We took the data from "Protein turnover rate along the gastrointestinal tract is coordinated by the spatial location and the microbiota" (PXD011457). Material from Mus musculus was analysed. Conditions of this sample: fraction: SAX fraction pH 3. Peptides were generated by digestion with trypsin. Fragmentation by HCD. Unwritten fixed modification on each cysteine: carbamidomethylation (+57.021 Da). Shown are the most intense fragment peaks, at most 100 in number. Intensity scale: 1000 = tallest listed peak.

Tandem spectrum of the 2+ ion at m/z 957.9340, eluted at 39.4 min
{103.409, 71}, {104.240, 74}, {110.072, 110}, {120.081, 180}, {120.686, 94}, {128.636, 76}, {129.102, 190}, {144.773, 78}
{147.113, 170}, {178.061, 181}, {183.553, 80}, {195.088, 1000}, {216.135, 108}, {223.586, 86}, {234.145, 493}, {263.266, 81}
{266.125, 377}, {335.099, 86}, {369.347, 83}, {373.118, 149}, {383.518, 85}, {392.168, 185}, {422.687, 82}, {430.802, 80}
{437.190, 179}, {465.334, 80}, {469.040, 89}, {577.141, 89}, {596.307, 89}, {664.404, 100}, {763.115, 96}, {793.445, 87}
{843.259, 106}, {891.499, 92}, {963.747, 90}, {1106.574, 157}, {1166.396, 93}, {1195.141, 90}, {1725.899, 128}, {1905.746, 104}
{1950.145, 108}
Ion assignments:
y1	147.113
y2	234.145
y6	664.404
y7	793.445
y10	1106.574
b2	195.088
b3	266.125
b5	437.190
y1-H2O	129.102
y2-H2O	216.135
internal-PCD	373.118
imm(H)	110.072
imm(F)	120.081
Sequences that fit:
- GHAGNPCDPTDEGIFISK | fairly confident
Formula: C81H123N23O29S; Calculated mass: 1913.8578 Da; Matched intensity: 55%; Protein match: Protein scribble homolog (Scrib, Q80U72); Position in protein: 1107-1124; Organism: Mus musculus; Residues the ladder does not order: G1-H2, G4-N5, P6-D8, P9-D11, G13-I16